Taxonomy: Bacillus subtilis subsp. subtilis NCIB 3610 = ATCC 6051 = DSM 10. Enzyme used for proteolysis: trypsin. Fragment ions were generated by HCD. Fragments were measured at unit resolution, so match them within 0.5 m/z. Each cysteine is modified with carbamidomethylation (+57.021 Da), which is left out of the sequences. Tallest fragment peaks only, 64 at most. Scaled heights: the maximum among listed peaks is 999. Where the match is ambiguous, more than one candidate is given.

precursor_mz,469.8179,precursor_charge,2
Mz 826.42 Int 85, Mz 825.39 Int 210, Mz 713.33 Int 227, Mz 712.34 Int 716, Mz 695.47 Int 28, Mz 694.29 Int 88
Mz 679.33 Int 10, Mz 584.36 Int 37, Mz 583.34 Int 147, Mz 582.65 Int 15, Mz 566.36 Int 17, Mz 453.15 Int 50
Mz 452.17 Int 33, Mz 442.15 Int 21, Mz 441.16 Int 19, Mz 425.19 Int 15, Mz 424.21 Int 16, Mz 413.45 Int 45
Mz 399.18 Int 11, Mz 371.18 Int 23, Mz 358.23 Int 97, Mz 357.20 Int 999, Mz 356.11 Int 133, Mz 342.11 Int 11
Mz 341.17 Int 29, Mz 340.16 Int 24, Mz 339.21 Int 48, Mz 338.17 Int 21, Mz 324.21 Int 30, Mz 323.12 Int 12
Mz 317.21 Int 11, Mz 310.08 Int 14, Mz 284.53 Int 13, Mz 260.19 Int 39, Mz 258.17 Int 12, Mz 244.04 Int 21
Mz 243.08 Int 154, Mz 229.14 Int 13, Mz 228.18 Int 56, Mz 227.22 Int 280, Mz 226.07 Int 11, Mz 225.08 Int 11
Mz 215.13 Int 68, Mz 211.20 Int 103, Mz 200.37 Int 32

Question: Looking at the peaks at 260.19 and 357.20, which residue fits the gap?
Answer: Gap 97.01: proline (P), residue mass 97.05.

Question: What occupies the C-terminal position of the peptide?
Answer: K = lysine.

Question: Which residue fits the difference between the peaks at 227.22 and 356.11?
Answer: gap=128.89; residue=glutamate (E); residue mass=129.04

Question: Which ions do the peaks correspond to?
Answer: 260.19 is y2 +IK | 357.20 is y3 +P | 583.34 is y5 +II | 712.34 is y6 +E | 825.39 is y7 +L | 413.45 is y7(2+) | 227.22 is b2 +LL | 356.11 is b3 +E | 243.08 is y2-17 | 453.15 is y4-17 | 694.29 is y6-18 | 338.17 is b3-18 | 358.23 is y3 13C | 584.36 is y5 13C | 713.33 is y6 13C | 826.42 is y7 13C

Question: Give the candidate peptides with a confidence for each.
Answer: LLEIIPIK
Match confidence: 99%

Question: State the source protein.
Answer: Probable 3-hydroxyacyl-CoA dehydrogenase (fadN, O32178), residues 170 to 177.

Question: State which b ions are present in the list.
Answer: b2 and b3.

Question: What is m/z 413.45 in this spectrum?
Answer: Peak at m/z 413.45, assigned y7(2+): the last 7 residues (LEIIPIK), charge 2+.